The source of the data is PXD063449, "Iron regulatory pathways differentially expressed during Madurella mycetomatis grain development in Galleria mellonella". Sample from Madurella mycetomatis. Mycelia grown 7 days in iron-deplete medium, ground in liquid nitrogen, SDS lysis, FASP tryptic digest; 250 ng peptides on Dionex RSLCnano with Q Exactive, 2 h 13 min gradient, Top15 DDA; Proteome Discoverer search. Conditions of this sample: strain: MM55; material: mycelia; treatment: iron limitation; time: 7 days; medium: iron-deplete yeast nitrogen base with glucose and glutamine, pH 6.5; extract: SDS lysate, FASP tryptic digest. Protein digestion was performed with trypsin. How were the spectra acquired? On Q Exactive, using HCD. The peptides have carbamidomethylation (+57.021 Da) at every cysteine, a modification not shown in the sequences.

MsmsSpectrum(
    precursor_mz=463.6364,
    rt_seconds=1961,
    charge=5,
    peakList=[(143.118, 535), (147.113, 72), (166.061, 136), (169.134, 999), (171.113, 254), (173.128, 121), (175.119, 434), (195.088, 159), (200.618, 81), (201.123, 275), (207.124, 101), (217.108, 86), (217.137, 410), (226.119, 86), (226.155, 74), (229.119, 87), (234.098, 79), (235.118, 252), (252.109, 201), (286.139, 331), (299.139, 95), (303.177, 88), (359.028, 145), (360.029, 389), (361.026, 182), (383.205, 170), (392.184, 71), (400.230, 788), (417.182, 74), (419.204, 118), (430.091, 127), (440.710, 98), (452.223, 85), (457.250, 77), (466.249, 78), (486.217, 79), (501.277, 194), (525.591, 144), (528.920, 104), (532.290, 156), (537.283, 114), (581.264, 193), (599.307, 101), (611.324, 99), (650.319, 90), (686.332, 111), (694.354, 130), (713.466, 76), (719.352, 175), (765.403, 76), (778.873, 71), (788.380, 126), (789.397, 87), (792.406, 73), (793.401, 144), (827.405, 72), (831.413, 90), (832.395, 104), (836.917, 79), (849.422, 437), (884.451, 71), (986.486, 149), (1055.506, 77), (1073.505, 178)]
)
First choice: LMGLDLPHGGHLSHGYQTPQR
Est. probability: 99%
Close rivals: none in contention
Molecular formula: C101H156N32O29S; Monoisotopic mass: 2313.1437 Da; Error: +0.8 ppm; Matched intensity: 42%; Bond coverage: 10 of 20; Source protein: Serine hydroxymethyltransferase (MMYC01_205731, A0A175W0X3); Residues: 130-150; Species: Madurella mycetomatis
Ion assignments:
- 175.119: y1
- 200.618: y3 2+
- 217.137: a2
- 252.109: int. HGG
- 286.139: int. GLD
- 303.177: y2
- 383.205: y3-NH3
- 400.230: y3
- 417.182: int. MGLD
- 486.217: int. PHGGH
- 501.277: y4
- 525.591: y14 3+
- 599.307: int. PHGGHL
- 611.324: y5-H2O
- 719.352: y13 2+
- 778.873: y14-H2O 2+
- 792.406: y6
- 827.405: y15-H2O 2+
- 831.413: y7-H2O
- 832.395: y7-NH3
- 849.422: y7
- 986.486: y8
- 1055.506: y9-H2O
- 1073.505: y9